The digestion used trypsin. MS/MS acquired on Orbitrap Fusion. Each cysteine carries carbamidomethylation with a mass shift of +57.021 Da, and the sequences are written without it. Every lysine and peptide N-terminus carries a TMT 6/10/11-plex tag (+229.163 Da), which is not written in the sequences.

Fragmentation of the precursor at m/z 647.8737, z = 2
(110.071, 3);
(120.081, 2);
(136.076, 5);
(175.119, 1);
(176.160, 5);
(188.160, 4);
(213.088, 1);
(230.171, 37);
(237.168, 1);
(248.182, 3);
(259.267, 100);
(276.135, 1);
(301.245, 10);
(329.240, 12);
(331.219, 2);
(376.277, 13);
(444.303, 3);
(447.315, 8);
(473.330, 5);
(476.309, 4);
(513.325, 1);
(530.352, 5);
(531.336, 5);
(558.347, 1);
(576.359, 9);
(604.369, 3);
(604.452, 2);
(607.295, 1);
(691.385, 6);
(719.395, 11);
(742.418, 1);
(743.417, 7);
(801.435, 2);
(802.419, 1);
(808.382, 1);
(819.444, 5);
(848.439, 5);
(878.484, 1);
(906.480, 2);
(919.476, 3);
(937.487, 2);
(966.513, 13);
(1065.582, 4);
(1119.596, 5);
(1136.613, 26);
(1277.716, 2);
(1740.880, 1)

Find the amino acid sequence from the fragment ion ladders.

The 2+ precursor at m/z 647.8737 corresponds to a neutral mass of 1293.733 Da.

y-ion series, C-terminus onward, starting at 19.018 (water plus a proton):
y1 376.277: +357.259 = K(+229.16)
y2 447.315: +71.038 = A
y3 576.359: +129.044 = E
y4 691.385: +115.026 = D
y5 819.444: +128.059 = Q
y6 966.513: +147.069 = F
Whole peptide (MH+) minus the last y ion: 328.23 = V with the terminal +229.16

b series, read from the N-terminus, starting from a proton (1.007):
b1 329.240: +328.233 = V with the terminal +229.16
b2 476.309: +147.069 = F
b3 604.369: +128.060 = Q
b4 719.395: +115.026 = D
b5 848.439: +129.044 = E
b6 919.476: +71.037 = A
Final b -> MH+ less water: 357.25 = K(+229.16)

Matched peptide: VFQDEAK. Calculated mass: 1293.733 Da.

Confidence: 99%
Peak annotations:
376.277 y1
447.315 y2
576.359 y3
691.385 y4
819.444 y5
966.513 y6
329.240 b1
476.309 b2
604.369 b3
719.395 b4
848.439 b5
919.476 b6
558.347 y3-H2O
801.435 y5-H2O
802.419 y5-NH3
301.245 a1
120.081 Imm-F
230.171 cleaved tag